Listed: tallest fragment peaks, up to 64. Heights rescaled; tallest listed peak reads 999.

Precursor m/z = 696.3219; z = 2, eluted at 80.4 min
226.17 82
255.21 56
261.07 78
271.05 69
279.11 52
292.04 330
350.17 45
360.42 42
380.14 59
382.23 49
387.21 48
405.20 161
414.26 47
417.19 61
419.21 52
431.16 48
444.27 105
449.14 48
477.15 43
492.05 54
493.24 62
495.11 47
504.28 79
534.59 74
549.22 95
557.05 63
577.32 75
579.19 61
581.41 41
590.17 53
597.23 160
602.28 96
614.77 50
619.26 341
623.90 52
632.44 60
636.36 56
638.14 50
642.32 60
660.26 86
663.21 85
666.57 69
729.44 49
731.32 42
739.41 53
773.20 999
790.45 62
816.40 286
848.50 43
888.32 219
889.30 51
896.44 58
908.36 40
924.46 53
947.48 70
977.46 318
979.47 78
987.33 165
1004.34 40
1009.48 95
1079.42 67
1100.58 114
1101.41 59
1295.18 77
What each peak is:
  419.21 y3+ +EDR
  579.19 y4+ +C[Carbamidomethyl]
  773.20 y6+ +PP
  888.32 y7+ +D
  987.33 y8+ +V
  1100.58 y9+ +L
  614.77 y10++ +Q
  292.04 b2+ +YQ
  405.20 b3+ +L
  504.28 b4+ +V
  619.26 b5+ +D
  387.21 b3-H2O+
  602.28 b5-NH3+
  889.30 y7+ M+1
  1101.41 y9+ M+1
Proposed peptides:
1. YQLVDPPC[Carbamidomethyl]EDR 50%
2. YQIVDPPC[Carbamidomethyl]EDR 50%
The sequence fits with Ile and with Leu.
Neutral mass: 1390.629 Da

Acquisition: Species: Leishmania donovani. Experimental condition: strain: HU3; material: promastigote cells; time: mid-logarithmic growth phase; medium: RPMI with 10% fetal bovine serum and hemin. Peptides were generated by digestion with trypsin. The peptides were measured on LTQ Orbitrap Velos. MS2 resolution: low (0.5 m/z tolerance).